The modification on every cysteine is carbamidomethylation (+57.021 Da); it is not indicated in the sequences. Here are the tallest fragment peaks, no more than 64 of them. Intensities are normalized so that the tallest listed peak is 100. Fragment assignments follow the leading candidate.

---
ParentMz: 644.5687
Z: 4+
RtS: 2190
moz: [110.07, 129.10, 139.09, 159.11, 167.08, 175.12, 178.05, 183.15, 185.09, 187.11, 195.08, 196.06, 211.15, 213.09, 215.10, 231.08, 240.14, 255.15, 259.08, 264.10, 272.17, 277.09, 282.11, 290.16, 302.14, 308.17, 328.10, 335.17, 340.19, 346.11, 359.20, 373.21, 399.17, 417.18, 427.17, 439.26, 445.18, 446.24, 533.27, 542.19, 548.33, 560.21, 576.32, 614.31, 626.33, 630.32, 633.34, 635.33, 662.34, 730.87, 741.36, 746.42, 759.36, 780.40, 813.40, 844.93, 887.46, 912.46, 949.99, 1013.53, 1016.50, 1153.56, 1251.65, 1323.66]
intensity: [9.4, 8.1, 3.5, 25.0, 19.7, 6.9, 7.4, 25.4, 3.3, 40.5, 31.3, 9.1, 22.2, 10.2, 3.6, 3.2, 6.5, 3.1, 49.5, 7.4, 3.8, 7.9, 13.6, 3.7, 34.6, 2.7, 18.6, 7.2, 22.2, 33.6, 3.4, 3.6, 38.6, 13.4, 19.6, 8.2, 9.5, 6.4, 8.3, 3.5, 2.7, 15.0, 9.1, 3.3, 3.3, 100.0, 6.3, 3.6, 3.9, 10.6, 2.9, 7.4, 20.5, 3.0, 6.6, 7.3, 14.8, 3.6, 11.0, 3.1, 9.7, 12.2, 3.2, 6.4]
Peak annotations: {"y1+": 175.12, "y2+": 272.17, "y3+": 359.20, "y4+": 446.24, "y5+": 533.27, "y6+": 630.32, "y7+": 759.36, "y8+": 887.46, "y9+": 1016.50, "y10+": 1153.56, "y12+": 1323.66, "y12++": 662.34, "y13++": 730.87, "y14++": 780.40, "y15++": 844.93, "y17++": 949.99, "b2+": 277.09, "y2-NH3+": 255.15, "y4-NH3++": 215.10, "y7-H2O+": 741.36, "b2-CH4SO+": 213.09, "b2-H2O+": 259.08, "b3-H2O+": 346.11, "b4-H2O+": 445.18, "b5-H2O+": 560.21, "int SV-CO": 159.11, "int PS-H2O": 167.08, "int PL-CO": 183.15, "int PS": 185.09, "int SV": 187.11, "int PL": 211.15, "int SVD": 302.14, "int HGL": 308.17, "int PLE": 340.19, "int VPLE": 439.26, "int PLEVH": 576.32, "int PLEVHG": 633.34, "Imm-H": 110.07}
First choice: EM(+15.99)SVDVPLEVHGLHEKEPSSSPR
Assignment confidence: 0.99
Error: +2.8 ppm | Intensity explained: 72% | Bonds covered: 16 of 22 | Protein: FERM domain-containing protein 1 (FRMD1, Q8N878) | Taxon: Homo sapiens | Observed mass: 2574.246 Da

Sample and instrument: The sample was sourced from Homo sapiens. Enzyme: trypsin. Peptides were fragmented with HCD.